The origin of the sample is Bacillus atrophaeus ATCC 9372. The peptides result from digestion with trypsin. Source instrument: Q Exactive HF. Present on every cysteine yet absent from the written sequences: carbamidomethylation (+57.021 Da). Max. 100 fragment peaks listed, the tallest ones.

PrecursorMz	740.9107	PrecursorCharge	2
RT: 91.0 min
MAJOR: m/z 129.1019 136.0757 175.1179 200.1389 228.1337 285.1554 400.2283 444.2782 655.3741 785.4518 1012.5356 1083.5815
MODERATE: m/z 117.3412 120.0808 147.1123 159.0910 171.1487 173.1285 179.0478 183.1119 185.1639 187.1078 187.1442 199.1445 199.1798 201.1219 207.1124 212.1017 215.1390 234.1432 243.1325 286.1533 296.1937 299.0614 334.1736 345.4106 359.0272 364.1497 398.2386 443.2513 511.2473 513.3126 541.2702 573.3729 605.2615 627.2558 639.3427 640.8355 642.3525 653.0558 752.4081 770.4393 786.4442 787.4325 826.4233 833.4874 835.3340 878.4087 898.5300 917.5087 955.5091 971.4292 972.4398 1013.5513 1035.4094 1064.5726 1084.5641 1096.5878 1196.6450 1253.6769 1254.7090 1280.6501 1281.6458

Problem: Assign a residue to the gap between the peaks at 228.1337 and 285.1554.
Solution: It works out to 57.0217, which fits glycine (G) (residue mass 57.0215).

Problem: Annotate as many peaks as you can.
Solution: y1 = 147.1123; y2 = 234.1432; y4 = 444.2782; y6 = 655.3741; y9 = 955.5091; y10 = 1012.5356; y11 = 1083.5815; y12 = 1196.6450; y13 = 1253.6769; b2 = 228.1337; b3 = 285.1554; b4 = 398.2386; b9 = 826.4233; y1-H2O = 129.1019; a2 = 200.1389

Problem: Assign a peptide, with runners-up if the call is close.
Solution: NLGLAGSNVPNPLSK, 99%
Probable second peptide in the scan: VTLELGGKSPNIILPDANLKK, charge 3, m/z 740.77; its peaks: b2 = 201.1219; y5 = 573.3729; y7 = 785.4518; y8 = 898.5300; b11 = 1096.5878